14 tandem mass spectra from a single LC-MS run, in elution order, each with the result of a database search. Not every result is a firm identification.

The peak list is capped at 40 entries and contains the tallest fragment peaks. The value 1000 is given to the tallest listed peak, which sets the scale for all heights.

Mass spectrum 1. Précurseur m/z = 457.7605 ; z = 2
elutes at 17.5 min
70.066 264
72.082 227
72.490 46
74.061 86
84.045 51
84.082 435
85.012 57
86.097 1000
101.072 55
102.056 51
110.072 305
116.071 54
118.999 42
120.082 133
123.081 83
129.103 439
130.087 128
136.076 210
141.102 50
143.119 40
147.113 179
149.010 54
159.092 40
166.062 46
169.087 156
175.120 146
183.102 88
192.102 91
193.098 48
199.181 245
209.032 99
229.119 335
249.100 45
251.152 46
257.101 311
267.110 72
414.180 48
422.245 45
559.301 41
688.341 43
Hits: {"LIEHFQK": "secure, 98%"}
Calculated mass: 913.5022 Da
Explained intensity: 54%
Cleavages seen: 4 of 6
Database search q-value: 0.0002
Neutral mass: 913.506 Da
Marked peaks: 84.045 is imm. E-H2O, 84.082 is imm. K-NH3, 86.097 is imm. L/I, 101.072 is imm. Q, 102.056 is imm. E, 110.072 is imm. H, 120.082 is imm. F, 129.103 is y1-H2O+, 130.087 is y1-NH3+, 147.113 is y1+, 199.181 is a2+, 414.180 is int EHF, 422.245 is y3+, 559.301 is y4+, 688.341 is y5+

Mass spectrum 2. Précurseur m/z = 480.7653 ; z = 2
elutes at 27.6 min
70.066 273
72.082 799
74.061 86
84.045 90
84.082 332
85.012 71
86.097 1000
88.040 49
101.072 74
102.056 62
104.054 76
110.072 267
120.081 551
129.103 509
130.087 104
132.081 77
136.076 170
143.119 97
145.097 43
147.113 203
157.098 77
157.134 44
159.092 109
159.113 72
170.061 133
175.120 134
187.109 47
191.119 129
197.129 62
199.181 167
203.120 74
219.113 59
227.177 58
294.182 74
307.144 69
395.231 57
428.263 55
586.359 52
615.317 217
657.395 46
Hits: {"ILIQADC(cam)K": "probable, 90%"}
Calculated mass: 959.5110 Da
Explained intensity: 40%
Cleavages seen: 3 of 7
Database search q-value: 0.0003
Neutral mass: 959.516 Da
Marked peaks: 84.045 is imm. Q-NH3, 84.082 is imm. K-NH3, 86.097 is imm. L/I, 88.040 is imm. D, 101.072 is imm. Q, 129.103 is y1-H2O+, 130.087 is y1-NH3+, 147.113 is y1+, 199.181 is a2+, 227.177 is b2+, 307.144 is y2+

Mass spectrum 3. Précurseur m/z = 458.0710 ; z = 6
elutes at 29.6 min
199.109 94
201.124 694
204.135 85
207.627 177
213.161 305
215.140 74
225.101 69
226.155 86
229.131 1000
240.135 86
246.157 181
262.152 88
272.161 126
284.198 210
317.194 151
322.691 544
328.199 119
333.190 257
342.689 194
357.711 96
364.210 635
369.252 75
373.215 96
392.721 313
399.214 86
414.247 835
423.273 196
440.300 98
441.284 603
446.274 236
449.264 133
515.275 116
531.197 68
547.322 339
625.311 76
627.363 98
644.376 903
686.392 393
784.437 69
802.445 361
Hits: {"KLKELGITAGSHSAHHHESGHDPAAR": "uncertain, 60%"}
Neutral mass: 2742.382 Da
Marked peaks: 207.627 is y4++, 229.131 is y2-NH3+, 240.135 is int PAA, 246.157 is y2+, 272.161 is int GIT, 284.198 is int LGI, 317.194 is y3+, 414.247 is y4+

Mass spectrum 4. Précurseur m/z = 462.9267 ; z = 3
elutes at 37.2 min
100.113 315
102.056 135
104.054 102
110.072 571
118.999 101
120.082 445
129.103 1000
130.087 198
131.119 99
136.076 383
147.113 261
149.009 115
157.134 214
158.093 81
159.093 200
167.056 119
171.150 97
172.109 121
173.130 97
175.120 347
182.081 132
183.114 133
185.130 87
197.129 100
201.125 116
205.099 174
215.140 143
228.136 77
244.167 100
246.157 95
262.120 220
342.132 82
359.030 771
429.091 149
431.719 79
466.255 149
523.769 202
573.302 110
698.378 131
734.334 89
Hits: {"LQAIVKDEDLSR": "probable, 90%"}
Calculated mass: 1385.7514 Da
Explained intensity: 10%
Cleavages seen: 4 of 11
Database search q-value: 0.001
Neutral mass: 1385.758 Da
Marked peaks: 102.056 is imm. E, 158.093 is y1-NH3+, 175.120 is y1+, 431.719 is y7++, 573.302 is y10++, 734.334 is y6+

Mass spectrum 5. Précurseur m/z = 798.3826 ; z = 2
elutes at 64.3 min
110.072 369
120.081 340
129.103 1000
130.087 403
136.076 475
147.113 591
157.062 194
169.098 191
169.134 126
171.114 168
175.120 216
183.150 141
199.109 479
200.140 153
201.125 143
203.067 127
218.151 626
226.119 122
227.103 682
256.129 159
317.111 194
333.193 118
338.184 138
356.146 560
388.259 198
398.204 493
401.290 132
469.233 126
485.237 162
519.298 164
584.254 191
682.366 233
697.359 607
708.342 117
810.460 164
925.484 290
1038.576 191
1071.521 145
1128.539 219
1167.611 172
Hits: {"SDPEELDKYMGIAK": "probable, 90%"}
Calculated mass: 1594.7549 Da
Explained intensity: 55%
Cleavages seen: 10 of 13
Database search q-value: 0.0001
Neutral mass: 1594.751 Da
Marked peaks: 129.103 is y1-H2O+, 130.087 is y1-NH3+, 136.076 is imm. Y, 147.113 is y1+, 200.140 is y2-H2O+, 201.125 is y2-NH3+, 203.067 is b2+, 218.151 is y2+, 356.146 is int PEE, 388.259 is y4+, 469.233 is int PEEL, 519.298 is y5+, 682.366 is y6+, 697.359 is y12++, 810.460 is y7+, 925.484 is y8+, 1038.576 is y9+, 1167.611 is y10+

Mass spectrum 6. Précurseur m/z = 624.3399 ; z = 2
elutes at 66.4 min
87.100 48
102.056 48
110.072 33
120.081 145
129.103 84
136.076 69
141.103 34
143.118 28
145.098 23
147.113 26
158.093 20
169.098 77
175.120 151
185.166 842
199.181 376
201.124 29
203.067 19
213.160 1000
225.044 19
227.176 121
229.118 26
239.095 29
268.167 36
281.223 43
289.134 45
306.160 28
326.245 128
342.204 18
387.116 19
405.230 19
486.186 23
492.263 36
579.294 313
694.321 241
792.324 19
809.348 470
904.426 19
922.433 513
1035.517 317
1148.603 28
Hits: {"VLIIDDSSVMR": "secure, 99%"}
Calculated mass: 1246.6591 Da
Explained intensity: 86%
Cleavages seen: 10 of 10
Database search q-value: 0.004
Neutral mass: 1246.665 Da
Marked peaks: 158.093 is y1-NH3+, 175.120 is y1+, 185.166 is a2+, 199.181 is int LI-CO, 201.124 is int ID-CO, 203.067 is int DS, 213.160 is b2+, 227.176 is int LI, 229.118 is int ID, 289.134 is y2-NH3+, 306.160 is y2+, 326.245 is b3+, 342.204 is int IID, 405.230 is y3+, 492.263 is y4+, 579.294 is y5+, 694.321 is y6+, 792.324 is y7-NH3+, 809.348 is y7+, 904.426 is y8-H2O+, 922.433 is y8+, 1035.517 is y9+, 1148.603 is y10+

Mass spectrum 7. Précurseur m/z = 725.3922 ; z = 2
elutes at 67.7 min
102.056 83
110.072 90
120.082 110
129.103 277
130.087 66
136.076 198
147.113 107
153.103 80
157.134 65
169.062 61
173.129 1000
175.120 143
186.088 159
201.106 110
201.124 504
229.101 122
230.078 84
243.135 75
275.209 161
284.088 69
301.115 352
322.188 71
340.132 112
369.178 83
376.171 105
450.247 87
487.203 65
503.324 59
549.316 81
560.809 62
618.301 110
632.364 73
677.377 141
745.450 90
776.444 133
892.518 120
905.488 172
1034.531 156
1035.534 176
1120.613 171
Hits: {"SIEPMFLEIDKK": "secure, 99%"}
Calculated mass: 1448.7585 Da
Explained intensity: 57%
Cleavages seen: 8 of 11
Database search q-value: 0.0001
Neutral mass: 1448.770 Da
Marked peaks: 102.056 is imm. E, 120.082 is imm. F, 129.103 is y1-H2O+, 130.087 is y1-NH3+, 147.113 is y1+, 173.129 is a2+, 201.106 is int PM-CO, 201.124 is b2+, 229.101 is int PM, 243.135 is int IE, 275.209 is y2+, 376.171 is int PMF, 503.324 is y4+, 560.809 is y9++, 618.301 is int PMFLE, 632.364 is y5+, 745.450 is y6+, 892.518 is y7+, 1120.613 is y9+
Likely co-fragmented peptide: ANDLEEVQVQFR (2+), giving 175.120 is y1+, 186.088 is b2+, 301.115 is b3+, 322.188 is y2+, 450.247 is y3+, 549.316 is y4+, 677.377 is y5+, 776.444 is y6+, 905.488 is y7+, 1034.531 is y8+

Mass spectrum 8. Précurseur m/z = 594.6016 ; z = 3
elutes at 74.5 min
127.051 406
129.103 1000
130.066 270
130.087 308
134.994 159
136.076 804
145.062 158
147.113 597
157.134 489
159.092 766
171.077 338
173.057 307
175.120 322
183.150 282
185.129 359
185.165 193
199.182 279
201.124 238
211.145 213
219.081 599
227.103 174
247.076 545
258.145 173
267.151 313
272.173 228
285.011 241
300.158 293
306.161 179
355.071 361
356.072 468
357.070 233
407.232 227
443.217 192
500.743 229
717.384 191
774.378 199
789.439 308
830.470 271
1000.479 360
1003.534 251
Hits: {"GDEWFFPEHTEPYK": "probable, 90%"}
Calculated mass: 1780.7733 Da
Explained intensity: 37%
Cleavages seen: 5 of 13
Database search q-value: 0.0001
Neutral mass: 1780.783 Da
Marked peaks: 129.103 is y1-H2O+, 130.087 is y1-NH3+, 136.076 is imm. Y, 145.062 is a2+, 147.113 is y1+, 159.092 is imm. W, 173.057 is b2+, 407.232 is y3+, 500.743 is y8++, 774.378 is y6+, 1000.479 is y8+

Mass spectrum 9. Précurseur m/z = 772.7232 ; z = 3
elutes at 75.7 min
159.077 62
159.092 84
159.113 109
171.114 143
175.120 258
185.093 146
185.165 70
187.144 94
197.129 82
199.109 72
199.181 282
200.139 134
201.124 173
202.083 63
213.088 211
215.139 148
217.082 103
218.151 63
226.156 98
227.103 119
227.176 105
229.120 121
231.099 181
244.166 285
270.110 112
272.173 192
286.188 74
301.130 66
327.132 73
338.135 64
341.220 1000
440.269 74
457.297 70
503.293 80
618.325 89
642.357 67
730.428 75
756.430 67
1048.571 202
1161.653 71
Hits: {"IGPDNSGDVYHLGLTATYTPPK": "uncertain, 60%"}
Neutral mass: 2315.148 Da
Marked peaks: 171.114 is b2+, 226.156 is y2-H2O+, 244.166 is y2+, 270.110 is int GPD, 327.132 is int PDN, 341.220 is y3+, 1048.571 is y10+, 1161.653 is y11+

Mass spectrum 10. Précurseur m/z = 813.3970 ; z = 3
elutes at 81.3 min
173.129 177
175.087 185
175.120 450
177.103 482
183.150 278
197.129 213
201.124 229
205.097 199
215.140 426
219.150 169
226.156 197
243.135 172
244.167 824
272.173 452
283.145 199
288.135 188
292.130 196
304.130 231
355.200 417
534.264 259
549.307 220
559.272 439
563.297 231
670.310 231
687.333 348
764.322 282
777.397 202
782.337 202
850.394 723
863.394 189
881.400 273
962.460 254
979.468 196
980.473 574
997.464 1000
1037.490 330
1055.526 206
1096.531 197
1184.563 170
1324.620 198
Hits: {"ELGESHEVVGFGTVFYQGEEPK": "probable, 90%"}
Calculated mass: 2437.1438 Da
Explained intensity: 72%
Cleavages seen: 12 of 21
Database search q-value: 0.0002
Neutral mass: 2437.169 Da
Marked peaks: 173.129 is int TV-CO, 177.103 is int GF-CO, 201.124 is int TV, 205.097 is int GF, 215.140 is a2+, 226.156 is y2-H2O+, 243.135 is b2+, 244.167 is y2+, 292.130 is int YQ, 355.200 is y3-H2O+, 559.272 is y5+, 670.310 is y6-NH3+, 687.333 is y6+, 764.322 is b7-H2O+, 782.337 is b7+, 850.394 is y7+, 863.394 is b8-H2O+, 881.400 is b8+, 962.460 is b9-H2O+, 979.468 is y8-H2O+, 980.473 is b9+, 997.464 is y8+, 1037.490 is b10+, 1096.531 is y9+, 1184.563 is b11+, 1324.620 is b13-H2O+

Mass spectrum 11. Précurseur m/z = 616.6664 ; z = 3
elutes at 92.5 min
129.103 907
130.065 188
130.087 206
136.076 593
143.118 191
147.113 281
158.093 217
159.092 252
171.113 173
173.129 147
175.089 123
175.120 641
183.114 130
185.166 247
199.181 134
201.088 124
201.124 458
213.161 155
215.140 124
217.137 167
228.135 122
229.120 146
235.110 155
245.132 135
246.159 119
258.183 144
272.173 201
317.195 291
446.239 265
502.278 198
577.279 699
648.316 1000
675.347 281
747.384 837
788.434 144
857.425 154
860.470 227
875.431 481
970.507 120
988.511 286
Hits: {"EAIKGFGGDIIVAMEAAR": "secure, 99%"}
Calculated mass: 1846.9611 Da
Explained intensity: 62%
Cleavages seen: 11 of 17
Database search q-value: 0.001
Neutral mass: 1846.977 Da
Marked peaks: 143.118 is int VA-CO, 158.093 is y1-NH3+, 171.113 is int VA, 175.120 is y1+, 185.166 is int IV-CO, 201.088 is b2+, 201.124 is int DI-CO, 213.161 is int IV, 229.120 is int DI, 246.159 is y2+, 317.195 is y3+, 446.239 is y4+, 577.279 is y5+, 648.316 is y6+, 675.347 is y13++, 747.384 is y7+, 857.425 is b9-H2O+, 860.470 is y8+, 875.431 is b9+, 970.507 is b10-H2O+, 988.511 is b10+

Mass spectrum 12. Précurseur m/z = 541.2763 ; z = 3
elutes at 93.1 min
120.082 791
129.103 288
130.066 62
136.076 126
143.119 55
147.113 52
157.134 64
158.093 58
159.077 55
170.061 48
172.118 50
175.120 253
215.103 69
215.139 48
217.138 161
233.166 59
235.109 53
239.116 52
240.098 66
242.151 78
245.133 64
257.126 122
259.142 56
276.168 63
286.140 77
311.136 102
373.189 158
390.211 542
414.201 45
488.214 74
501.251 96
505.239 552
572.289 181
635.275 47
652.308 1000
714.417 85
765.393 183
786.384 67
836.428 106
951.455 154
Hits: {"MLQQAVDALFDNTR": "secure, 99%"}
Calculated mass: 1620.7930 Da
Explained intensity: 80%
Cleavages seen: 12 of 13
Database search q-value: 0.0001
Neutral mass: 1620.807 Da
Marked peaks: 120.082 is imm. F, 158.093 is y1-NH3+, 175.120 is y1+, 215.103 is int VD, 217.138 is a2+, 242.151 is int LQ, 245.133 is b2+, 257.126 is int QQ, 259.142 is y2-NH3+, 276.168 is y2+, 286.140 is int AVD, 373.189 is b3+, 390.211 is y3+, 414.201 is int QAVD, 488.214 is y4-NH3+, 501.251 is b4+, 505.239 is y4+, 572.289 is b5+, 635.275 is y5-NH3+, 652.308 is y5+, 765.393 is y6+, 786.384 is b7+, 836.428 is y7+, 951.455 is y8+

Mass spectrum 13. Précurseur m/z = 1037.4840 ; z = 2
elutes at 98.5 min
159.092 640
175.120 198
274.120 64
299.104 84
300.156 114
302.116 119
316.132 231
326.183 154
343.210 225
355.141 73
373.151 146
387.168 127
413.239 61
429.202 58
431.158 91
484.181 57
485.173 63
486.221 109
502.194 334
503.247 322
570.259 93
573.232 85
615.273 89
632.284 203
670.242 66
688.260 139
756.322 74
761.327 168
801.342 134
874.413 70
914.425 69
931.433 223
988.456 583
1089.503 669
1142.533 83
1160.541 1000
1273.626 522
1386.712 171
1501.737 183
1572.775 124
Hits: {"ADWEADLLATGGIEEC(cam)PAR": "secure, 99%"}
Calculated mass: 2072.9473 Da
Explained intensity: 94%
Cleavages seen: 15 of 18
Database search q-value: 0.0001
Neutral mass: 2072.953 Da
Marked peaks: 159.092 is imm. W, 175.120 is y1+, 274.120 is int DW-CO, 300.156 is int ADL, 302.116 is int DW, 316.132 is int WE, 326.183 is y3-NH3+, 343.210 is y3+, 355.141 is b3-H2O+, 373.151 is b3+, 387.168 is int WEA, 413.239 is int ADLL, 429.202 is int EADL, 431.158 is int DWE, 484.181 is b4-H2O+, 502.194 is b4+, 503.247 is y4+, 573.232 is b5+, 632.284 is y5+, 670.242 is b6-H2O+, 688.260 is b6+, 761.327 is y6+, 801.342 is b7+, 874.413 is y7+, 914.425 is b8+, 931.433 is y8+, 988.456 is y9+, 1089.503 is y10+, 1142.533 is y11-H2O+, 1160.541 is y11+, 1273.626 is y12+, 1386.712 is y13+, 1501.737 is y14+, 1572.775 is y15+

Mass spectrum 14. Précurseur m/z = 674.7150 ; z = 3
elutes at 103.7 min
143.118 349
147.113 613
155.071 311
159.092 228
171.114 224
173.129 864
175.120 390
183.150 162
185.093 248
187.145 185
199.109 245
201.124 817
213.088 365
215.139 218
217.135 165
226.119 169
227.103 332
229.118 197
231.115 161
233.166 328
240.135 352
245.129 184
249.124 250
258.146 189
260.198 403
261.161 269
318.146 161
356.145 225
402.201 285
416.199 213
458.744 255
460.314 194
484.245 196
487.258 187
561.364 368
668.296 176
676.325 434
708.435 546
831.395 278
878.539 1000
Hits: {"ISPEEKAEFIGLFTSILK": "probable, 90%"}
Calculated mass: 2021.1085 Da
Explained intensity: 42%
Cleavages seen: 8 of 17
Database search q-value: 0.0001
Neutral mass: 2021.123 Da
Marked peaks: 147.113 is y1+, 173.129 is a2+, 187.145 is y3++, 201.124 is b2+, 260.198 is y2+, 356.145 is int PEE, 460.314 is y4+, 484.245 is int PEEK, 561.364 is y5+, 708.435 is y6+, 878.539 is y8+

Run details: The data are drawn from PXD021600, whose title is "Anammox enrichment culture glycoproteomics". The study covers Candidatus Kuenenia stuttgartensis and Candidatus Brocadia sapporoensis. Bead-beating lysis, TCA precipitation, reduction/alkylation, trypsin digestion, HLB desalting, optional ZIC glycopeptide enrichment or in-gel digestion; nanoLC C18 on Q Exactive Plus, DDA top10 (MS2 17K or 140K resolution). Sample conditions: material: enrichment culture biomass. Digestion was done with trypsin. The fragmentation method was HCD.